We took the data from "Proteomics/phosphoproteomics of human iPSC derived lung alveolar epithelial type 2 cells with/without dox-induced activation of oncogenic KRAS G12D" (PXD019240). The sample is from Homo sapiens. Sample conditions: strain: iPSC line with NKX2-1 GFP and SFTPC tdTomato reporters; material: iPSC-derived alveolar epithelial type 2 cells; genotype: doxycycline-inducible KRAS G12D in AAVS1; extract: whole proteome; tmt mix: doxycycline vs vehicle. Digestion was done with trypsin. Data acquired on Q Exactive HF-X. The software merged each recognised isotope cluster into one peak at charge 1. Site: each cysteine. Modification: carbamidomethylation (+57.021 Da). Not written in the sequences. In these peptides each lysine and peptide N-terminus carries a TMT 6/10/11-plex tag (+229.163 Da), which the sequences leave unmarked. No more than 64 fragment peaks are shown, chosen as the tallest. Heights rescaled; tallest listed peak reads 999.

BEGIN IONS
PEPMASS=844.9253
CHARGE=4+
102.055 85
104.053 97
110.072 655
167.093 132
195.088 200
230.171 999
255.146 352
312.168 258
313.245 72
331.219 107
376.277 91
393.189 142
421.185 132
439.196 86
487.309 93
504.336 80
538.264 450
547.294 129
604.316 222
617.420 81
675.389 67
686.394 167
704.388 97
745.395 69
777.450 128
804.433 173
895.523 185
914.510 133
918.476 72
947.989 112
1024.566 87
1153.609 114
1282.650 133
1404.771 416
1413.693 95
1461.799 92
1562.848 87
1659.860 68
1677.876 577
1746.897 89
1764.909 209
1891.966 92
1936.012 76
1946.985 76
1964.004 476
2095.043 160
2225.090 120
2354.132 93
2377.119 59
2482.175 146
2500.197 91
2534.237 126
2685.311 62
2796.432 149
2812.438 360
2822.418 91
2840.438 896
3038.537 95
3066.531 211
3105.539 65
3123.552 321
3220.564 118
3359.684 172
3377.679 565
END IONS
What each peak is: {"255.146": "y2 +HV", "312.168": "y3 +G", "538.264": "y5 +PE", "895.523": "y6 +K", "1024.566": "y7 +E", "1153.609": "y8 +E", "1282.650": "y9 +E", "1413.693": "y10 +M", "331.219": "b1 +T", "547.294": "b3 +SE", "604.316": "b4 +G", "804.433": "b6 +VT", "918.476": "b7 +N", "1404.771": "b9 +EK", "1461.799": "b10 +G", "1562.848": "b11 +T", "1677.876": "b12 +D", "1764.909": "b13 +S", "1964.004": "b15 +QA", "2095.043": "b16 +M", "2482.175": "b19 +EEE", "1659.860": "b12-H2O", "1746.897": "b13-H2O", "1946.985": "b15-NH3", "2822.418": "b20-NH3", "3105.539": "b23-NH3", "1936.012": "a15", "167.093": "int. GH-CO", "195.088": "int. GH", "421.185": "int. PEGH", "487.309": "int. EK", "745.395": "int. EEEK", "102.055": "immonium E", "104.053": "immonium M", "110.072": "immonium H", "230.171": "whole tag"}
Best match: TSEGVTNEKGTDSQAMEEEKPEGHV (high, 99%)
Modifications: only the fixed ones; Theoretical neutral mass: 3375.6709 Da; Precursor mass error: +0.4 ppm; Matched intensity: 61%; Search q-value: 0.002; Protein match: Peptidyl-prolyl cis-trans isomerase FKBP5 (FKBP5, Q13451); Location: 433-457; Protein's organism: Homo sapiens; Precursor neutral mass: 3375.672 Da; Residues the ladder does not order: S2-E3, V5-T6, E8-K9, Q14-A15, P21-E22, H24-V25